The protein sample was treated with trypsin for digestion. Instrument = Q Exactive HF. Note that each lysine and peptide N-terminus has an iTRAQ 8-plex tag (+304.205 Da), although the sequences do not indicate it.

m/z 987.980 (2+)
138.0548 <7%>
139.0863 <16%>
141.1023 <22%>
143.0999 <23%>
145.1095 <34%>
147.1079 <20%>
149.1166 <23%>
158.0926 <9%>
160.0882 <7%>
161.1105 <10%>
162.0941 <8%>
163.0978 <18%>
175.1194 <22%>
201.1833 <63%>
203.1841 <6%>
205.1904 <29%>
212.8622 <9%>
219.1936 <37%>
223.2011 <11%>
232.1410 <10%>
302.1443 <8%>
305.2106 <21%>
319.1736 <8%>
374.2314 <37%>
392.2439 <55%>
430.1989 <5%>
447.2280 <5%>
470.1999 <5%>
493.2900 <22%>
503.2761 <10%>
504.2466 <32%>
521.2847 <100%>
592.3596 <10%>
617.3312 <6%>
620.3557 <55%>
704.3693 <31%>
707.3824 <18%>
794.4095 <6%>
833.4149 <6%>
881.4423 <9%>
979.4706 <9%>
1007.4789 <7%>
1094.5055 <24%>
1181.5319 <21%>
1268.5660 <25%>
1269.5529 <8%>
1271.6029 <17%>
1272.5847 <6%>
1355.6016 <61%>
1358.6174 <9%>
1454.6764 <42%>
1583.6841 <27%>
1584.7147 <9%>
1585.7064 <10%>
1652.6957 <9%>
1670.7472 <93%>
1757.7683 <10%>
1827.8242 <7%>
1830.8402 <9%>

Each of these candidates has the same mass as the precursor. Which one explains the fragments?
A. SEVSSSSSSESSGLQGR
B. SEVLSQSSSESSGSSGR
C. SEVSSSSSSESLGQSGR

C

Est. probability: 0.99
Ions assigned:
158.0926: y1-NH3
175.1194: y1
232.1410: y2
302.1443: y3-NH3
305.2106: intact tag
319.1736: y3
392.2439: b1
430.1989: y4-NH3
447.2280: y4
493.2900: a2
503.2761: b2-H2O
504.2466: y5
521.2847: b2
592.3596: a3
617.3312: y6
620.3557: b3
704.3693: y7
707.3824: b4
794.4095: b5
833.4149: y8
881.4423: b6
979.4706: prec-NH3²⁺
1007.4789: y10
1094.5055: y11
1181.5319: y12
1268.5660: y13
1271.6029: b10
1355.6016: y14
1358.6174: b11
1454.6764: y15
1583.6841: y16